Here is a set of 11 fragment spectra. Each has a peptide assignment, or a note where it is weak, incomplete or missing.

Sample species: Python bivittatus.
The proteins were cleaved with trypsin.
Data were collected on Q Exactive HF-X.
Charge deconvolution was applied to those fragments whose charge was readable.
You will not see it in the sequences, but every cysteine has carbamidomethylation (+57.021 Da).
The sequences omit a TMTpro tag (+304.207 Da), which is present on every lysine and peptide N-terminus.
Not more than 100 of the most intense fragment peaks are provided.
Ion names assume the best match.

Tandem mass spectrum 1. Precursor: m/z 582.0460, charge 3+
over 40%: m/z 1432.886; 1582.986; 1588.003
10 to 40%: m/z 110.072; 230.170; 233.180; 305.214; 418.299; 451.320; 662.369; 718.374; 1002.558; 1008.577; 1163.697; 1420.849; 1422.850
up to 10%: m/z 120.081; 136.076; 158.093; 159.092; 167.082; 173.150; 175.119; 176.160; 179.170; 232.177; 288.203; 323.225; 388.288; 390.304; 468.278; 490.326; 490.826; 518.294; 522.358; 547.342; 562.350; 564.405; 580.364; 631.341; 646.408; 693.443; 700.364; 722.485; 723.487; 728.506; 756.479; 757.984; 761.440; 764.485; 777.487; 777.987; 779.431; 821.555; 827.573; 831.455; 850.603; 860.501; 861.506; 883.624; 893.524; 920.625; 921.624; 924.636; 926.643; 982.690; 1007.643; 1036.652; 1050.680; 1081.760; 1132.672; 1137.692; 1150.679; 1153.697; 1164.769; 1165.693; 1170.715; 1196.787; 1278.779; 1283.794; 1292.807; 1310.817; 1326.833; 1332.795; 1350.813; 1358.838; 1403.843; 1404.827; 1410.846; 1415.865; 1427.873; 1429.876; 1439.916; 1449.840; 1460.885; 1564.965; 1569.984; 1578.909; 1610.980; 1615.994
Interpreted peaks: 451.32 y1 +K, 883.62 y2 +K, 982.69 y3 +V, 1081.76 y4 +V, 1196.79 y5 +D, 418.30 b1 +I, 547.34 b2 +E, 662.37 b3 +D, 761.44 b4 +V, 860.50 b5 +V, 1292.81 b6 +K, 390.30 a1, 305.21 intact tag, 861.51 b5 13C
Possible sequences:
  IEDVVKK with an M+1 precursor (0.90)

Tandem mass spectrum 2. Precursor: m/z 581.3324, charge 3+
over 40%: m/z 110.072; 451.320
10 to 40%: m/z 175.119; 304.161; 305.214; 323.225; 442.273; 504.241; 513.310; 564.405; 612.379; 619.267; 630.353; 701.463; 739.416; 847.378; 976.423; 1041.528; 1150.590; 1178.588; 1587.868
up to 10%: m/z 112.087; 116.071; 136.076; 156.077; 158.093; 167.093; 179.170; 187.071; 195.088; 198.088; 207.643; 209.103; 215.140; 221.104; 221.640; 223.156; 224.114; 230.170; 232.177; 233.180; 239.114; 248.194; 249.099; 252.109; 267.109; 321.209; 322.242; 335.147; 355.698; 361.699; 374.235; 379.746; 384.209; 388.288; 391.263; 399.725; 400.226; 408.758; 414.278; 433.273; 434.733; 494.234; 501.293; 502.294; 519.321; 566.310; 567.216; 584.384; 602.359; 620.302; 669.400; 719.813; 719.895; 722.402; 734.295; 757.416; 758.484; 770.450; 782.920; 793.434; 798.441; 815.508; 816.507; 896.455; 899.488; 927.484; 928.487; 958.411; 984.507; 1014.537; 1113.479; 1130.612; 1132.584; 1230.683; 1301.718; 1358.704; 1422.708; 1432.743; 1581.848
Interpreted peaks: 451.32 y1 +K, 564.41 y2 +I, 701.46 y3 +H, 758.48 y4 +G, 379.75 y4 2+, 815.51 y5 +G, 1130.61 y8 +GEE, 442.27 b1 +H, 221.64 b1 2+, 513.31 b2 +A, 612.38 b3 +V, 669.40 b4 +G, 798.44 b5 +E, 399.73 b5 2+, 927.48 b6 +E, 984.51 b7 +G, 1041.53 b8 +G, 1178.59 b9 +H, 414.28 a1, 584.38 a3, 770.45 a5, 899.49 a6, 1150.59 a9, 167.09 GH-CO internal, 187.07 GE internal, 195.09 GH internal, 252.11 GGH internal, 110.07 imm H, 305.21 intact tag, 928.49 b6 13C
Possible sequences:
  HAVGEEGGHIK (0.99)

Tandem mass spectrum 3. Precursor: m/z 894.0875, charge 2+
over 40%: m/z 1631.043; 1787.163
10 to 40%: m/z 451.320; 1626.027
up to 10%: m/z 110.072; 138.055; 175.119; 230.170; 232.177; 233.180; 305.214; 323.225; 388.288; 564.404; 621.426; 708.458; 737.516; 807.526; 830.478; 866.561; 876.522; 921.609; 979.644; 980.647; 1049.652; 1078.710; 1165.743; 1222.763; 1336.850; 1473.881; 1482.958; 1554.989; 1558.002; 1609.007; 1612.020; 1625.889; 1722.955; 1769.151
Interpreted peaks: 451.32 y1 +K, 564.40 y2 +L, 621.43 y3 +G, 708.46 y4 +S, 807.53 y5 +V, 1049.65 y7 +EI, 737.52 b1 +K, 866.56 b2 +E, 979.64 b3 +I, 1078.71 b4 +V, 1165.74 b5 +S, 1222.76 b6 +G, 305.21 intact tag, 980.65 b3 13C
Possible sequences:
  KEIVSGLK with an M+1 precursor (0.99)

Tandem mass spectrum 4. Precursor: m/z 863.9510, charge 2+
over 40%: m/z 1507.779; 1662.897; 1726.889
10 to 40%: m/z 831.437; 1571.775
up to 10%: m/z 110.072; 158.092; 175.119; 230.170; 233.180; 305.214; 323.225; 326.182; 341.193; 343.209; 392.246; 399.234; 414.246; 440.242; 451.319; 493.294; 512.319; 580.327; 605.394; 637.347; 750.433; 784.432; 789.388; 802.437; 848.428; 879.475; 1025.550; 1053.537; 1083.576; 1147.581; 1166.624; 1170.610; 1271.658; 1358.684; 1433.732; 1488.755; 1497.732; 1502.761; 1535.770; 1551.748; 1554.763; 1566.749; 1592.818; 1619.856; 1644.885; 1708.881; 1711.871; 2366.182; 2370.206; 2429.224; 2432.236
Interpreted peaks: 175.12 y1 +R, 343.21 y3 +PA, 414.25 y4 +A, 848.43 y8, 1147.58 y11 +GLE, 392.25 b1 +S, 493.29 b2 +T, 580.33 b3 +S, 637.35 b4 +G, 750.43 b5 +L, 879.48 b6 +E, 1053.54 b8 +SS, 1166.62 b9 +L, 158.09 y1-NH3, 326.18 y3-NH3, 784.43 y8-CH4SO, 1083.58 y11-CH4SO, 1170.61 y12-CH4SO, 1271.66 y13-CH4SO, 1025.55 a8, 1726.89 parent, 305.21 intact tag
Possible sequences:
  STSGLESSLM[+15.9949]APAR (0.90)

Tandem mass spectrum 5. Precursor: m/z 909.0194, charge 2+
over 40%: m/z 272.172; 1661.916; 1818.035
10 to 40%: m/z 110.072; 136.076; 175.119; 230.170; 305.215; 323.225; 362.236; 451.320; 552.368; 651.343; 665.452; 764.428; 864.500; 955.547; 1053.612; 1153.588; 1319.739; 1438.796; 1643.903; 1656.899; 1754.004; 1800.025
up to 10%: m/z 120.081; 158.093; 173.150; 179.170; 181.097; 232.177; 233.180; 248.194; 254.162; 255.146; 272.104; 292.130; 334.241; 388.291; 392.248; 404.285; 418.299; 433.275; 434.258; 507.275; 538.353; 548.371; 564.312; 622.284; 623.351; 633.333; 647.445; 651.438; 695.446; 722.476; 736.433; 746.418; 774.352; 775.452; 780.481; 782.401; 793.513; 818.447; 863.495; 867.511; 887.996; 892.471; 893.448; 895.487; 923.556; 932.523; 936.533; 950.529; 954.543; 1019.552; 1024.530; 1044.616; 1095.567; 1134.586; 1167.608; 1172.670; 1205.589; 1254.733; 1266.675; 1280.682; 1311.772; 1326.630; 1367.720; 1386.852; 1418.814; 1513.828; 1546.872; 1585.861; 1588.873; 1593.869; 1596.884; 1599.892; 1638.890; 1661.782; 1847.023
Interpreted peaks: 451.32 y1 +K, 552.37 y2 +T, 665.45 y3 +L, 780.48 y4 +D, 867.51 y5 +S, 434.26 y5 2+, 954.54 y6 +S, 1053.61 y7 +V, 362.24 b1 +G, 564.31 b2 +W[+15.9949], 651.34 b3 +S, 764.43 b4 +I, 863.50 b5 +V, 950.53 b6 +S, 647.45 y3-H2O, 936.53 y6-H2O, 633.33 b3-H2O, 746.42 b4-H2O, 932.52 b6-H2O, 1019.55 b7-H2O, 1134.59 b8-H2O, 334.24 a1, 623.35 a3, 736.43 a4, 305.22 intact tag
Possible sequences:
  GW[+15.9949]SIVSSDLTK (0.90)

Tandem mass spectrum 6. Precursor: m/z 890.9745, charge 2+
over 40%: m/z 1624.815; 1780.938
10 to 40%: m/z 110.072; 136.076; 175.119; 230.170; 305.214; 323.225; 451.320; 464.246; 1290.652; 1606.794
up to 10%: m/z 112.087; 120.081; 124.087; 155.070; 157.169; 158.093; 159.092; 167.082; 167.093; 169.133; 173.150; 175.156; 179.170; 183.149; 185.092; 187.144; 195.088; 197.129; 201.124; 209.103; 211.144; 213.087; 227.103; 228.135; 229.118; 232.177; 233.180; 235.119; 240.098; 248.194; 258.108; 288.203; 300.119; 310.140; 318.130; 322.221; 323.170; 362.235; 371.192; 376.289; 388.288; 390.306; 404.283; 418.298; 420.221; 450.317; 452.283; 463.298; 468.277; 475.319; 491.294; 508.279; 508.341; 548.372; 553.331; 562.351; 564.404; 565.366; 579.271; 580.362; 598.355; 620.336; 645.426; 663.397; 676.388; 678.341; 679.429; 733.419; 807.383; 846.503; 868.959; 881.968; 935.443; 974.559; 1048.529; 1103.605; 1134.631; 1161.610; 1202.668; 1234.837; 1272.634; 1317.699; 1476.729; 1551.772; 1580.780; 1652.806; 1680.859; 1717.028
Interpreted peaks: 175.12 y1 +R, 464.25 y4 +TST, 579.27 y5 +D, 678.34 y6 +V, 807.38 y7 +Q[+0.9840], 935.44 y8 +Q, 1048.53 y9 +L, 1161.61 y10 +L, 1290.65 y11 +E, 491.29 b1 +W, 620.34 b2 +E, 733.42 b3 +L, 846.50 b4 +L, 974.56 b5 +Q, 1103.61 b6 +Q[+0.9840], 1202.67 b7 +V, 1317.70 b8 +D, 158.09 y1-NH3, 1272.63 y11-H2O, 463.30 a1, 881.97 parent-H2O 2+, 1780.94 parent, 371.19 LQQ[+0.9840] internal, 112.09 imm R-NH3, 159.09 imm W, 305.21 intact tag
Possible sequences:
  WELLQQ[+0.9840]VDTSTR (0.99)

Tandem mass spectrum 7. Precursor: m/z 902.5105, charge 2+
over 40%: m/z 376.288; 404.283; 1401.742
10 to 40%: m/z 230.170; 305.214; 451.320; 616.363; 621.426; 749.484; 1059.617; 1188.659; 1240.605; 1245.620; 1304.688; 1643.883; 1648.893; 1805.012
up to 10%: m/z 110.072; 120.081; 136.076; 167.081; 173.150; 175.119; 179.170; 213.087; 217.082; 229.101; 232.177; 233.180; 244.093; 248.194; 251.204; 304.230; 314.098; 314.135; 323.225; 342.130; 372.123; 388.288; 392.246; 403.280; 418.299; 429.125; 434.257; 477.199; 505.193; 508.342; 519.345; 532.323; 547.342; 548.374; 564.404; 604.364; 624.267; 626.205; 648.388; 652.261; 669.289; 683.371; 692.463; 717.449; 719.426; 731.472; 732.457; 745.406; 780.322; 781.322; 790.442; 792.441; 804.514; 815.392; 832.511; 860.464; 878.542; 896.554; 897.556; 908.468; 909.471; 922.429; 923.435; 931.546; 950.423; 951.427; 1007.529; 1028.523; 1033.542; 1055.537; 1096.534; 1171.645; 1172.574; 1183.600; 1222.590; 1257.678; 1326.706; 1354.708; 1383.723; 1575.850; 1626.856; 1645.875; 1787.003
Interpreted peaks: 451.32 y1 +K, 564.40 y2 +L, 621.43 y3 +G, 749.48 y4 +Q, 896.55 y5 +F, 1059.62 y6 +Y, 1188.66 y7 +E, 404.28 b1 +V, 616.36 b3 +PN[+0.9840], 745.41 b4 +E, 908.47 b5 +Y, 1055.54 b6 +F, 1183.60 b7 +Q, 731.47 y4-H2O, 732.46 y4-NH3, 1383.72 y9-NH3, 376.29 a1, 213.09 PN[+0.9840] internal, 342.13 PN[+0.9840]E internal, 505.19 PN[+0.9840]EY internal, 652.26 PN[+0.9840]EYF internal, 780.32 PN[+0.9840]EYFQ internal, 120.08 imm F, 136.08 imm Y, 305.21 intact tag, 909.47 b5 13C
Possible sequences:
  VPN[+0.9840]EYFQGLK (0.98)

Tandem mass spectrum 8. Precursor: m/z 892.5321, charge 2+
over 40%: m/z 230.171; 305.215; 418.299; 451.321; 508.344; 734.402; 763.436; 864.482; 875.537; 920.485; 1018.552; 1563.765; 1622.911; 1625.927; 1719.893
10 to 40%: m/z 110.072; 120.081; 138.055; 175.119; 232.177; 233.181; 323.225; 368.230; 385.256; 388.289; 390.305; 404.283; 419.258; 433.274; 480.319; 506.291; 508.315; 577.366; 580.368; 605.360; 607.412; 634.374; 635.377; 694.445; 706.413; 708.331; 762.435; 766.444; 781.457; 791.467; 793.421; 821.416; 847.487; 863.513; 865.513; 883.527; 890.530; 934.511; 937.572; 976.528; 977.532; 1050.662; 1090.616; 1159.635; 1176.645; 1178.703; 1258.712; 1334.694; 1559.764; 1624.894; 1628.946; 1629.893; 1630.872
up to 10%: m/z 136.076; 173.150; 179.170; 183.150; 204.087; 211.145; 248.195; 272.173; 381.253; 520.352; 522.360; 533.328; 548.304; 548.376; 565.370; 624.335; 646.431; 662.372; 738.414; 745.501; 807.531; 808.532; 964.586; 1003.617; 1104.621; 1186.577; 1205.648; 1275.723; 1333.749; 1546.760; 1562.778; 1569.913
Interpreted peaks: 451.32 y1 +K, 508.34 y2 +G, 607.41 y3 +V, 694.45 y4 +S, 807.53 y5 +L, 1178.70 y8 +ELE, 419.26 b1 +N, 506.29 b2 +S, 605.36 b3 +V, 734.40 b4 +E, 847.49 b5 +L, 976.53 b6 +E, 1176.65 b8 +LS, 1275.72 b9 +V, 577.37 a3, 706.41 a4, 305.22 intact tag, 808.53 y5 13C, 977.53 b6 13C
Possible sequences:
  NSVELELSVGK with an M+1 precursor (0.99)

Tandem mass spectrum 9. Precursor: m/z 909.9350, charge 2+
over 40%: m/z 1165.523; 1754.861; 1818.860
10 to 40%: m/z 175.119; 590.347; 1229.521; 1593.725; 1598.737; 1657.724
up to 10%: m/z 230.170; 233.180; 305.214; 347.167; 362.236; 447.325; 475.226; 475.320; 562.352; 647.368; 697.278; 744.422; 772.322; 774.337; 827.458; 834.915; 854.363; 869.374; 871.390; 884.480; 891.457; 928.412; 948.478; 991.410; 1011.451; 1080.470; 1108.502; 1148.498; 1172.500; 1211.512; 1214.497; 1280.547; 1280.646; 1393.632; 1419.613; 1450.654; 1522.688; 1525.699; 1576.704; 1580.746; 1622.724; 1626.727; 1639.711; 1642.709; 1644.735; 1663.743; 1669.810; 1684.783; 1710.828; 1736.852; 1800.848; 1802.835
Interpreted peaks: 175.12 y1 +R, 347.17 y3 +GD, 475.23 y4 +Q, 774.34 y7 +P[+15.9949]GE, 871.39 y8 +P, 928.41 y9 +G, 1172.50 y11 +PM[+15.9949], 1229.52 y12 +G, 362.24 b1 +G, 475.32 b2 +L, 590.35 b3 +D, 647.37 b4 +G, 744.42 b5 +P, 891.46 b6 +M[+15.9949], 948.48 b7 +G, 1644.74 b14, 854.36 y8-NH3, 1011.45 y10-CH4SO, 1108.50 y11-CH4SO, 1165.52 y12-CH4SO, 1211.51 y12-H2O, 1280.55 y13-CH4SO, 1393.63 y14-CH4SO, 827.46 b6-CH4SO, 884.48 b7-CH4SO, 1280.65 b11-CH4SO, 1580.75 b14-CH4SO, 1626.73 b14-H2O, 447.33 a2, 562.35 a3, 1818.86 parent, 305.21 intact tag
Possible sequences:
  GLDGPM[+15.9949]GPP[+15.9949]GEQGDR (0.70)

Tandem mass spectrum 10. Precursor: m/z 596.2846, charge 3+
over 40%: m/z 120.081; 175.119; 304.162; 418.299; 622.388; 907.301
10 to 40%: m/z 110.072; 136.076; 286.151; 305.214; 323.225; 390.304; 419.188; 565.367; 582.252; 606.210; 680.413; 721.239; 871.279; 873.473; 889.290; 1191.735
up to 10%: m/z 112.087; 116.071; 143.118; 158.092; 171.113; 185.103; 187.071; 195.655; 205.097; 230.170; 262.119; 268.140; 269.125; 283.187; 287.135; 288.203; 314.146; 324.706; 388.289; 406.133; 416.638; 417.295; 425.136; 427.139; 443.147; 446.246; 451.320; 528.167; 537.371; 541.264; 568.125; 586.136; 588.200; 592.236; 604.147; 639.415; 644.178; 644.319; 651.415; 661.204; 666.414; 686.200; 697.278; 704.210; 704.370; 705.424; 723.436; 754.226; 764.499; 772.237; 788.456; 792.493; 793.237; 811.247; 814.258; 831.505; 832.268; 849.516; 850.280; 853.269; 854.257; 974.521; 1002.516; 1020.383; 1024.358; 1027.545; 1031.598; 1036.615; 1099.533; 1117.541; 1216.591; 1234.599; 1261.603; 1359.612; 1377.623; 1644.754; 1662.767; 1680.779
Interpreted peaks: 175.12 y1 +R, 304.16 y2 +E, 419.19 y3 +D, 582.25 y4 +Y, 721.24 y5 +D[+23.9581], 850.28 y6 +E, 907.30 y7 +G, 1020.38 y8 +I, 418.30 b1 +I, 565.37 b2 +F, 666.41 b3 +T, 158.09 y1-NH3, 286.15 y2-H2O, 287.14 y2-NH3, 704.21 y5-NH3, 832.27 y6-H2O, 416.64 y6-H2O 2+, 889.29 y7-H2O, 390.30 a1, 537.37 a2, 143.12 IG-CO internal, 171.11 IG internal, 187.07 GE internal, 112.09 imm R-NH3, 120.08 imm F, 136.08 imm Y, 305.21 intact tag
Possible sequences:
  IFTTIGEDYDER with an aluminium ion in place of three protons (+23.958 Da) (unlocalised) (0.90)

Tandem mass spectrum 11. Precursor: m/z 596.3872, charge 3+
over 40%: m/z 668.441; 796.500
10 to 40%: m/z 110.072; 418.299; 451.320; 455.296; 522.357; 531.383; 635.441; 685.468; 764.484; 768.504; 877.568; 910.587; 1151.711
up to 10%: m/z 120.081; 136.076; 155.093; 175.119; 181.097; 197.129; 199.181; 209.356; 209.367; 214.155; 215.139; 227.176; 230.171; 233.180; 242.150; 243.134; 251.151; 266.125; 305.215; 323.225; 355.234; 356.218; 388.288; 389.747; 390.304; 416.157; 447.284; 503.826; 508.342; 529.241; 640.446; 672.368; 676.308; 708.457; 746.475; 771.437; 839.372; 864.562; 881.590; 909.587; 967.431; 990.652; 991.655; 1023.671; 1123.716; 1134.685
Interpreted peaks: 451.32 y1 +K, 522.36 y2 +A, 635.44 y3 +L, 764.48 y4 +E, 877.57 y5 +L, 990.65 y6 +L, 418.30 b1 +I, 531.38 b2 +L, 668.44 b3 +H, 796.50 b4 +Q, 909.59 b5 +L, 455.30 b5 2+, 1151.71 b7 +LE, 746.48 y4-H2O, 389.75 b4-H2O 2+, 1134.69 b7-NH3, 390.30 a1, 640.45 a3, 768.50 a4, 881.59 a5, 1123.72 a7, 199.18 LL-CO internal, 214.16 QL-CO internal, 215.14 LE-CO internal, 227.18 LL internal, 242.15 QL internal, 243.13 LE internal, 251.15 LH internal, 266.13 HQ internal, 355.23 QLL internal, 356.22 LLE internal, 110.07 imm H, 305.22 intact tag, 910.59 b5 13C, 991.66 y6 13C
Possible sequences:
  ILHQLLELAK with an M+1 precursor (0.99)